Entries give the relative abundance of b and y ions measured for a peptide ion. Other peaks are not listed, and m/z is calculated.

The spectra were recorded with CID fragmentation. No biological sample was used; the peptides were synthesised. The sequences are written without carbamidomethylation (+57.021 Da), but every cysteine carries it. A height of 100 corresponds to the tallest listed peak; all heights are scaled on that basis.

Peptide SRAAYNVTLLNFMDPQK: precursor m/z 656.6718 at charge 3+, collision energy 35
* [244.129,4%] <y4^2+>
* [244.140,4%] <b2>
* [275.143,4%] <b5^2+>
* [275.171,4%] <y2>
* [315.178,3%] <b3>
* [332.164,5%] <b6^2+>
* [372.224,36%] <y3>
* [383.184,3%] <y6^2+>
* [386.215,2%] <b4>
* [432.222,10%] <b8^2+>
* [440.205,6%] <y7^2+>
* [487.251,100%] <y4>
* [488.764,45%] <b9^2+>
* [496.747,16%] <y8^2+>
* [545.306,44%] <b10^2+>
* [549.278,6%] <b5>
* [553.289,9%] <y9^2+>
* [602.328,37%] <b11^2+>
* [603.813,21%] <y10^2+>
* [618.292,41%] <y5>
* [653.347,1%] <y11^2+>
* [663.321,6%] <b6>
* [675.862,44%] <b12^2+>
* [710.369,3%] <y12^2+>
* [741.382,79%] <b13^2+>
* [762.389,13%] <b7>
* [765.360,22%] <y6>
* [798.896,75%] <b14^2+>
* [827.419,3%] <y14^2+>
* [847.422,11%] <b15^2+>
* [863.437,48%] <b8>
* [879.403,55%] <y7>
* [911.451,35%] <b16^2+>
* [940.988,2%] <y16^2+>
* [976.521,24%] <b9>
* [992.487,16%] <y8>
* [1089.605,6%] <b10>
* [1105.571,4%] <y9>
* [1203.648,1%] <b11>
* [1206.619,3%] <y10>
* [1350.716,1%] <b12>
* [1596.784,1%] <b14>

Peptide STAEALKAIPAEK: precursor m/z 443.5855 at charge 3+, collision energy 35
* [147.113,1%] <y1>
* [174.100,1%] <y3^2+>
* [189.087,9%] <b2>
* [222.626,2%] <y4^2+>
* [260.124,1%] <b3>
* [276.155,2%] <y2>
* [279.168,1%] <y5^2+>
* [347.193,1%] <y3>
* [351.195,1%] <b7^2+>
* [378.734,2%] <y7^2+>
* [386.714,2%] <b8^2+>
* [389.167,1%] <b4>
* [435.276,9%] <y8^2+>
* [443.256,1%] <b9^2+>
* [444.245,2%] <y4>
* [460.204,1%] <b5>
* [470.795,3%] <y9^2+>
* [491.782,1%] <b10^2+>
* [527.301,1%] <b11^2+>
* [535.316,6%] <y10^2+>
* [557.329,1%] <y5>
* [570.835,100%] <y11^2+>
* [573.288,2%] <b6>
* [621.359,7%] <y12^2+>
* [628.366,3%] <y6>
* [701.383,1%] <b7>
* [756.461,1%] <y7>
* [772.420,6%] <b8>
* [869.545,1%] <y8>
* [885.504,1%] <b9>

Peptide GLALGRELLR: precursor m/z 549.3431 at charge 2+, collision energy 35
* [171.113,16%] <b2>
* [175.119,38%] <y1>
* [242.150,32%] <b3>
* [288.203,8%] <y2>
* [343.719,2%] <y5^2+>
* [349.203,1%] <b7^2+>
* [355.234,3%] <b4>
* [372.230,4%] <y6^2+>
* [401.287,42%] <y3>
* [405.745,1%] <b8^2+>
* [412.255,2%] <b5>
* [428.772,11%] <y7^2+>
* [462.287,1%] <b9^2+>
* [464.290,18%] <y8^2+>
* [520.832,6%] <y9^2+>
* [530.330,24%] <y4>
* [568.357,11%] <b6>
* [686.431,2%] <y5>
* [697.399,36%] <b7>
* [743.452,7%] <y6>
* [810.483,32%] <b8>
* [856.536,3%] <y7>
* [923.567,100%] <b9>
* [927.573,2%] <y8>
* [1040.657,1%] <y9>

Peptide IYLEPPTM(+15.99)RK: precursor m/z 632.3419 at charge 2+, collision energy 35
* [277.155,23%] <b2>
* [303.214,1%] <y2>
* [324.679,1%] <y5^2+>
* [373.205,23%] <y6^2+>
* [390.239,15%] <b3>
* [437.726,1%] <y7^2+>
* [450.249,1%] <y3>
* [494.268,12%] <y8^2+>
* [519.281,20%] <b4>
* [551.297,1%] <y4>
* [559.289,1%] <b9^2+>
* [575.800,11%] <y9^2+>
* [616.334,2%] <b5>
* [648.350,3%] <y5>
* [713.387,1%] <b6>
* [745.403,100%] <y6>
* [874.445,13%] <y7>
* [961.470,1%] <b8>
* [987.529,10%] <y8>
* [1117.571,1%] <b9>
* [1150.593,1%] <y9>

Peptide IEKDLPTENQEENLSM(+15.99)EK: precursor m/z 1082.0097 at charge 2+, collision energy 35
* [371.229,2%] <b3>
* [423.191,4%] <y3>
* [486.256,17%] <b4>
* [510.223,9%] <y4>
* [562.250,1%] <y9^2+>
* [599.340,35%] <b5>
* [619.272,1%] <y10^2+>
* [623.307,5%] <y5>
* [649.317,1%] <b11^2+>
* [696.393,1%] <b6>
* [734.317,1%] <y12^2+>
* [737.350,13%] <y6>
* [782.843,6%] <y13^2+>
* [797.440,2%] <b7>
* [839.385,7%] <y14^2+>
* [866.392,12%] <y7>
* [870.918,1%] <b15^2+>
* [896.899,1%] <y15^2+>
* [926.483,16%] <b8>
* [944.436,1%] <b16^2+>
* [995.435,10%] <y8>
* [1008.957,4%] <b17^2+>
* [1123.494,6%] <y9>
* [1168.584,6%] <b10>
* [1237.536,26%] <y10>
* [1297.627,8%] <b11>
* [1366.579,7%] <y11>
* [1426.670,11%] <b12>
* [1467.627,6%] <y12>
* [1540.713,4%] <b13>
* [1564.680,100%] <y13>
* [1653.797,12%] <b14>
* [1677.764,19%] <y14>
* [1740.829,3%] <b15>
* [1792.791,9%] <y15>
* [1887.864,2%] <b16>
* [1920.885,1%] <y16>

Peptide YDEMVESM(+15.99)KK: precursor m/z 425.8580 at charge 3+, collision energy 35
* [138.108,1%] <y2^2+>
* [147.113,12%] <y1>
* [255.141,2%] <y4^2+>
* [275.208,7%] <y2>
* [279.098,21%] <b2>
* [319.663,5%] <y5^2+>
* [369.197,8%] <y6^2+>
* [408.140,83%] <b3>
* [434.717,9%] <y7^2+>
* [499.238,95%] <y8^2+>
* [509.275,8%] <y4>
* [539.181,9%] <b4>
* [556.752,100%] <y9^2+>
* [565.231,12%] <b9^2+>
* [638.249,5%] <b5>
* [638.318,5%] <y5>
* [737.386,9%] <y6>
* [767.292,2%] <b6>
* [854.324,1%] <b7>
* [868.427,1%] <y7>
* [997.469,1%] <y8>
* [1001.359,1%] <b8>

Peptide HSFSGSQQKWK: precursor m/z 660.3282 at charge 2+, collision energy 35
* [225.098,24%] <b2>
* [302.130,2%] <b6^2+>
* [333.192,24%] <y2>
* [366.159,1%] <b7^2+>
* [372.167,8%] <b3>
* [430.188,9%] <b8^2+>
* [431.233,9%] <y7^2+>
* [459.199,9%] <b4>
* [461.287,6%] <y3>
* [494.236,4%] <b9^2+>
* [516.220,7%] <b5>
* [587.275,100%] <b10^2+>
* [589.346,15%] <y4>
* [591.799,56%] <y10^2+>
* [603.252,18%] <b6>
* [717.404,6%] <y5>
* [731.311,8%] <b7>
* [804.436,6%] <y6>
* [859.369,23%] <b8>
* [861.458,20%] <y7>
* [948.490,55%] <y8>
* [987.464,51%] <b9>
* [1095.558,62%] <y9>
* [1173.544,18%] <b10>
* [1182.590,30%] <y10>

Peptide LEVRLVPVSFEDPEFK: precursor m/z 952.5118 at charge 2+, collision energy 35
* [294.181,10%] <y2>
* [342.202,1%] <b3>
* [423.224,1%] <y3>
* [497.308,1%] <b9^2+>
* [498.303,2%] <b4>
* [499.727,1%] <y8^2+>
* [520.277,57%] <y4>
* [549.261,1%] <y9^2+>
* [611.388,2%] <b5>
* [635.304,5%] <y5>
* [635.364,5%] <b11^2+>
* [647.322,1%] <y11^2+>
* [692.877,1%] <b12^2+>
* [710.456,17%] <b6>
* [741.404,1%] <b13^2+>
* [764.346,2%] <y6>
* [781.914,1%] <y13^2+>
* [805.925,2%] <b14^2+>
* [807.509,2%] <b7>
* [831.448,54%] <y14^2+>
* [879.459,4%] <b15^2+>
* [895.970,4%] <y15^2+>
* [906.577,7%] <b8>
* [911.415,5%] <y7>
* [993.609,3%] <b9>
* [998.447,4%] <y8>
* [1097.515,1%] <y9>
* [1140.678,3%] <b10>
* [1194.568,20%] <y10>
* [1269.720,11%] <b11>
* [1293.636,2%] <y11>
* [1384.747,100%] <b12>
* [1406.720,2%] <y12>
* [1481.800,1%] <b13>
* [1562.821,1%] <y13>
* [1610.842,8%] <b14>
* [1661.890,1%] <y14>
* [1757.911,2%] <b15>

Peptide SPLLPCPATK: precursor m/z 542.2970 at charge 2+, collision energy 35
* [185.092,2%] <b2>
* [248.160,1%] <y2>
* [298.176,21%] <b3>
* [319.198,1%] <y3>
* [337.171,7%] <y6^2+>
* [411.260,43%] <b4>
* [416.250,2%] <y4>
* [450.255,4%] <y8^2+>
* [498.781,4%] <y9^2+>
* [508.313,1%] <b5>
* [576.281,1%] <y5>
* [668.344,1%] <b6>
* [673.334,100%] <y6>
* [765.396,1%] <b7>
* [786.418,12%] <y7>
* [836.433,1%] <b8>
* [899.502,6%] <y8>
* [937.481,2%] <b9>

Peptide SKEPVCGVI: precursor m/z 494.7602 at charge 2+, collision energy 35
* [216.134,27%] <b2>
* [231.170,2%] <y2>
* [271.153,1%] <b5^2+>
* [288.192,5%] <y3>
* [345.177,17%] <b3>
* [351.168,1%] <b6^2+>
* [379.679,6%] <b7^2+>
* [429.213,100%] <b8^2+>
* [448.222,21%] <y4>
* [451.244,4%] <y8^2+>
* [541.298,22%] <b5>
* [547.291,2%] <y5>
* [644.344,23%] <y6>
* [701.329,21%] <b6>
* [758.350,5%] <b7>
* [773.386,49%] <y7>
* [857.419,58%] <b8>
* [901.481,1%] <y8>